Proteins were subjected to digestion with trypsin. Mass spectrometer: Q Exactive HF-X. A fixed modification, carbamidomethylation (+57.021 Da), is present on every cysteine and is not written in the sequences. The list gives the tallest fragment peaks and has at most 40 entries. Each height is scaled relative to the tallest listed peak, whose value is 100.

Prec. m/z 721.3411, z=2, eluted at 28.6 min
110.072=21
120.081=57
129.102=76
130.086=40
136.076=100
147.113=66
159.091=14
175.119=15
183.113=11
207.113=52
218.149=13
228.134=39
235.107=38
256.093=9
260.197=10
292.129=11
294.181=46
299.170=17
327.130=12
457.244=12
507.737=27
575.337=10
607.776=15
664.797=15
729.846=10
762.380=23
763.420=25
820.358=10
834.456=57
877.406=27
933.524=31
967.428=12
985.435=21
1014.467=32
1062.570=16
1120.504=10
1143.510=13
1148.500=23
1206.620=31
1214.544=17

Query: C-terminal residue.
It is lysine (K).

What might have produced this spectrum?
LNAEHDGTFYFK 99%

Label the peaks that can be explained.
147.113 y1 +K, 294.181 y2 +F, 457.244 y3 +Y, 762.380 y6 +GTF, 877.406 y7 +D, 1014.467 y8 +H, 507.737 y8 2+, 1143.510 y9 +E, 1214.544 y10 +A, 607.776 y10 2+, 664.797 y11 2+ +N, 228.134 b2 +LN, 299.170 b3 +A, 985.435 b9, 1148.500 b10 +Y, 129.102 y1-H2O, 130.086 y1-NH3, 820.358 b8-H2O, 967.428 b9-H2O, 1120.504 a10, 110.072 immonium H, 120.081 immonium F, 136.076 immonium Y

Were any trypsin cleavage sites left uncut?
No missed sites.